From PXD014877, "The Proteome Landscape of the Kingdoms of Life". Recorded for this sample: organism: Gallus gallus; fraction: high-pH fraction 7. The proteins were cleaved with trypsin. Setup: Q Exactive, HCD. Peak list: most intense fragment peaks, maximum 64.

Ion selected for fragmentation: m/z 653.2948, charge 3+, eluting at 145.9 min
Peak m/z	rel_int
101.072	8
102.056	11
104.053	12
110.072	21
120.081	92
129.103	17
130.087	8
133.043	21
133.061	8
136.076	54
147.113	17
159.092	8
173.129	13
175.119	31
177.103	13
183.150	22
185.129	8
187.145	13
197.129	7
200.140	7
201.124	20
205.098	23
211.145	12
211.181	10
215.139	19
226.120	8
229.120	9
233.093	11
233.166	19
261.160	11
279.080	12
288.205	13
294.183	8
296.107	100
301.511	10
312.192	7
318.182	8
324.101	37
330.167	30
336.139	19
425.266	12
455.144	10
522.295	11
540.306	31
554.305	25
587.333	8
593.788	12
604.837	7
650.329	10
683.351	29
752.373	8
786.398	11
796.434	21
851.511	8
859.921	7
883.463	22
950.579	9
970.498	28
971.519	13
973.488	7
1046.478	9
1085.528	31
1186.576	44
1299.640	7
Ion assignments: 102.06 E immonium, 104.05 M immonium, 110.07 H immonium, 120.08 F immonium, 133.04 a1, 136.08 Y immonium, 173.13 int SL-CO, 175.12 y1, 177.10 int GF-CO, 187.15 int LT-CO, 197.13 int LT-H2O, 201.12 int SL, 205.10 int GF, 215.14 int LT, 233.17 int FL-CO, 261.16 int FL, 288.21 y2, 296.11 a2, 318.18 int GFL, 324.10 b2, 330.17 int LTD, 336.14 int MGF, 425.27 y3, 455.14 b3, 554.31 y4, 593.79 y10^2, 650.33 y11^2, 683.35 y5, 752.37 y13^2, 796.43 y6, 883.46 y7, 970.50 y8, 1085.53 y9, 1186.58 y10, 1299.64 y11
Sequence: C(+57.02)YMGFLTDSSLEEHIR, 99%
Precursor mass error: -4.3 ppm; Cleavages seen: 13 of 15; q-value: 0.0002; Peptide ends: one end was not made by the enzyme; Residues whose order the peaks leave open: C1-Y2, G4-F5